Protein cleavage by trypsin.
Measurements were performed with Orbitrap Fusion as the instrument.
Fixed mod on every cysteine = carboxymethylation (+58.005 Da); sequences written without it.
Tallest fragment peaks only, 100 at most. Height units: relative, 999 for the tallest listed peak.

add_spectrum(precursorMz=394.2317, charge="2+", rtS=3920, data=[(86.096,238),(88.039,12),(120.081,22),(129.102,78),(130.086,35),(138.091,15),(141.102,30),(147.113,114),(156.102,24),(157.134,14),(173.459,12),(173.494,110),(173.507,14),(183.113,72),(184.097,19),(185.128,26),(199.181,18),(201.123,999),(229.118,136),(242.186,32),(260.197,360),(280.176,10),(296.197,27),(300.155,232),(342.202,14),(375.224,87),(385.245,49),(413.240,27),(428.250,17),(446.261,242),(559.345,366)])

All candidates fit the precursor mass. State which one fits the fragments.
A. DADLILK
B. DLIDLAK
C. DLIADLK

Answer: C
Matched b and y fragment ions: 2 for A, 6 for B and 9 for C.

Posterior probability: 0.99
Ions assigned: immonium L/I at 86.096 | a1+ at 88.039 | y1-H2O+ at 129.102 | y1-NH3+ at 130.086 | y1+ at 147.113 | internal IA-CO at 157.134 | internal IA at 185.128 | a2+ at 201.123 | b2+ at 229.118 | y2-H2O+ at 242.186 | y2+ at 260.197 | y5++ at 280.176 | internal IAD at 300.155 | b3+ at 342.202 | y3+ at 375.224 | a4+ at 385.245 | b4+ at 413.240 | y4-H2O+ at 428.250 | y4+ at 446.261 | y5+ at 559.345